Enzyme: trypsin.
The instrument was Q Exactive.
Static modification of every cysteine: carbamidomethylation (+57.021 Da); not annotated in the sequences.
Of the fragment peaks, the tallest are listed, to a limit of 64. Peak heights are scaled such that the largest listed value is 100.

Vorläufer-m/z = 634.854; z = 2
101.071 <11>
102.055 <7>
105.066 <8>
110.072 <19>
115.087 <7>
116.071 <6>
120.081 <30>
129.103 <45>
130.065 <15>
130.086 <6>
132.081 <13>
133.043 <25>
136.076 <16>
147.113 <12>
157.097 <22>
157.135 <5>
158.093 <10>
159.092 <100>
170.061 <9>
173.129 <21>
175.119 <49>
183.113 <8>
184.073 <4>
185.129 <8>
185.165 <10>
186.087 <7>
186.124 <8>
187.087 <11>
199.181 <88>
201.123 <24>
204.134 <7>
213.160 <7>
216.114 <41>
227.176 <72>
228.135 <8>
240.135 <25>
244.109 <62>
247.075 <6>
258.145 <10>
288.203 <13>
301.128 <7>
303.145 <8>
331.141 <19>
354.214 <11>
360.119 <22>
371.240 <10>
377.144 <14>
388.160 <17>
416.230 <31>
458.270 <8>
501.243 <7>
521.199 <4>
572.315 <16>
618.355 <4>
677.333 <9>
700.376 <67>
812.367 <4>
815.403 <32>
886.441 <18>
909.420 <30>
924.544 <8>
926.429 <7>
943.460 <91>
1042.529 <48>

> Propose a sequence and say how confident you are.
LLVGADGANSPVR (99%)

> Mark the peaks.
158.09 = y1-NH3 | 175.12 = y1 | 199.18 = a2 | 227.18 = b2 | 228.14 = int VGA | 354.21 = y3-NH3 | 371.24 = y3 | 458.27 = y4 | 572.32 = y5 | 700.38 = y7 | 815.40 = y8 | 886.44 = y9 | 926.43 = y10-NH3 | 943.46 = y10 | 1042.53 = y11

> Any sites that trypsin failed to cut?
There are none.